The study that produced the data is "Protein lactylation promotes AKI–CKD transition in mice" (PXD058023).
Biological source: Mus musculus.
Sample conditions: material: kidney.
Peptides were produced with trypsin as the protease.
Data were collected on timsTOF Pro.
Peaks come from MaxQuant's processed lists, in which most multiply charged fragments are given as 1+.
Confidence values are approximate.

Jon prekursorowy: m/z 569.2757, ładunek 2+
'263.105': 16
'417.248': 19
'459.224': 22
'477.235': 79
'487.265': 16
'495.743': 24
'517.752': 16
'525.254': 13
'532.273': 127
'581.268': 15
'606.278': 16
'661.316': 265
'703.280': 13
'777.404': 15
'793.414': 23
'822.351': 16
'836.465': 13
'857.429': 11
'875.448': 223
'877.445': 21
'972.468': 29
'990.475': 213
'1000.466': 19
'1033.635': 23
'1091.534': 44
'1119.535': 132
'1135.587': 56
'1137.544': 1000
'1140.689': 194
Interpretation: FDK[hydroxyisobutyryl]EDEIR (very likely)
Mods: hydroxyisobutyrylation on K3; Formula: C49H76N12O19; Calculated mass: 1136.5350 Da; Error: +1.7 ppm; Backbone bonds with an ion: 5 of 7; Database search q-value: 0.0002; Protein: Stalled ribosome sensor GCN1 (Gcn1, E9PVA8); Protein positions: 1135-1142; Observed mass: 1136.537 Da
Explained peaks:
263.105 → b2
417.248 → y3
459.224 → b3-H2O
477.235 → b3
495.743 → y7 2+
532.273 → y4
606.278 → b4
661.316 → y5
875.448 → y6
972.468 → y7-H2O
990.475 → y7
1137.544 → p